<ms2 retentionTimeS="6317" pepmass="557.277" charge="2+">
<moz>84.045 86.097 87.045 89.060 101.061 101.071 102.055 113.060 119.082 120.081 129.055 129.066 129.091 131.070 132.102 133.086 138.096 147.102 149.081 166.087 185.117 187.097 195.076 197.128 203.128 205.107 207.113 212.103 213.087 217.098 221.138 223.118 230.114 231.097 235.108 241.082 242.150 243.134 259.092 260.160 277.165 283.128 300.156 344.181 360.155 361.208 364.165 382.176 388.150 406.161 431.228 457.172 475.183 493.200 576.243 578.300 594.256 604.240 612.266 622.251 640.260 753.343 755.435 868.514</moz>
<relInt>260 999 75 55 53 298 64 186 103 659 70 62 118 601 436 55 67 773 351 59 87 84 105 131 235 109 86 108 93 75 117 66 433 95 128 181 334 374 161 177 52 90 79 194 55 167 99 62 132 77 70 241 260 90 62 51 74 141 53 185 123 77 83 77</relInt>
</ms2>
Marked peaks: 132.10: y1; 260.16: y2; 361.21: y3; 259.09: b2; 406.16: b3; 640.26: b5; 753.34: b6; 242.15: y2-H2O; 243.13: y2-NH3; 344.18: y3-NH3; 241.08: b2-H2O; 388.15: b3-H2O; 475.18: b4-H2O; 622.25: b5-H2O; 102.06: a1; 231.10: a2; 612.27: a5; 207.11: int. FS-CO; 212.10: int. TQ-H2O; 217.10: int. FS-H2O; 230.11: int. TQ; 235.11: int. FS; 364.17: int. FSF-H2O; 382.18: int. FSF; 84.05: immonium E-H2O; 86.10: immonium L/I; 101.07: immonium Q; 120.08: immonium F
Top hit: EEFSFITQL
Estimated probability: 0.99
Modifications: none
Molecular formula: C52H76N10O17
Theoretical neutral mass: 1112.5390 Da
Share of listed intensity explained: 57%
Bond coverage: 6 of 8
Observed mass: 1112.539 Da
Stretches of unproven order: S4-F5

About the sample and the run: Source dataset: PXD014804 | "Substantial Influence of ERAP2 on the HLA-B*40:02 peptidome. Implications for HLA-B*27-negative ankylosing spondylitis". The biological source of the sample is Homo sapiens. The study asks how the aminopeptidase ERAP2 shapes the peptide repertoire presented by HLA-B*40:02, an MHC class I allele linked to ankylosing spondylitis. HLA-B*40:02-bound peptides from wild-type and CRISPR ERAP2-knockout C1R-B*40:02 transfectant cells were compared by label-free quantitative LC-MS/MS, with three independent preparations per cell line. The sample: strain: HMy2.C1R transfected with HLA-B*40:02; material: B lymphoblastoid cells; extract: HLA class I-bound peptides (W6/32 immunoaffinity, acid elution). The workflow contained no protease digestion step. Instrument = Q Exactive; fragmentation = HCD.